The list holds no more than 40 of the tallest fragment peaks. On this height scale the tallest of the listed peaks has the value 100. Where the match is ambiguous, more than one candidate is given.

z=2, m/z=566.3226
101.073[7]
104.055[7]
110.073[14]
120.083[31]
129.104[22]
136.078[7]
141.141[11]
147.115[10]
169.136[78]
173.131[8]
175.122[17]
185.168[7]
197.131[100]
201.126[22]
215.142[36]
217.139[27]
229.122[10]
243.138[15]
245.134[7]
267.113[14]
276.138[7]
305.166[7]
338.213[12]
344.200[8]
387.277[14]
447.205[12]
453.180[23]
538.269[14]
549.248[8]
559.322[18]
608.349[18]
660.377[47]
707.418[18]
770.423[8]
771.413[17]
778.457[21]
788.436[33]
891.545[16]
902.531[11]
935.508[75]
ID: [+26.0157]-VAFQTGDIVR
Certainty: 85%
Calculated mass: 1130.6084 Da | Matched intensity: 57% | Bond coverage: 5 of 9 | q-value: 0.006 | Protein match: Pyruvate kinase (pyk, A0A1D2LXA8) | Position in protein: 83-92 | Taxon: Brochothrix thermosphacta
Annotated peaks:
101.073[7] Q immonium
104.055[7] unassigned
110.073[14] unassigned
120.083[31] F immonium
129.104[22] unassigned
136.078[7] unassigned
141.141[11] unassigned
147.115[10] unassigned
169.136[78] a2
173.131[8] unassigned
175.122[17] y1
185.168[7] unassigned
197.131[100] b2
201.126[22] int DI-CO
215.142[36] unassigned
217.139[27] unassigned
229.122[10] int DI
243.138[15] unassigned
245.134[7] unassigned
267.113[14] unassigned
276.138[7] int FQ
305.166[7] unassigned
338.213[12] unassigned
344.200[8] b3
387.277[14] y3
447.205[12] unassigned
453.180[23] unassigned
538.269[14] unassigned
549.248[8] unassigned
559.322[18] unassigned
608.349[18] unassigned
660.377[47] y6
707.418[18] unassigned
770.423[8] y7-H2O
771.413[17] y7-NH3
778.457[21] unassigned
788.436[33] y7
891.545[16] unassigned
902.531[11] unassigned
935.508[75] y8

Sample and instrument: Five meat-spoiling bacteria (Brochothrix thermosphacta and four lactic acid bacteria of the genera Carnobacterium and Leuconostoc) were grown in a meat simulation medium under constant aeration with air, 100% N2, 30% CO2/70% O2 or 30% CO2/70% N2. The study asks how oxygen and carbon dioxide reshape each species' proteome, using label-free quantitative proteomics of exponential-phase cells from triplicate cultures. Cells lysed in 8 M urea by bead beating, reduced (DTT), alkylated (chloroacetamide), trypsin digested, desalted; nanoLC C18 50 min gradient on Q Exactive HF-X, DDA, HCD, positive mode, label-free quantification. The sample: material: bacterial cells; medium: meat simulation medium; time: exponential growth phase. Cleaved with trypsin. Spectra were acquired by HCD fragmentation; the instrument was Q Exactive HF-X.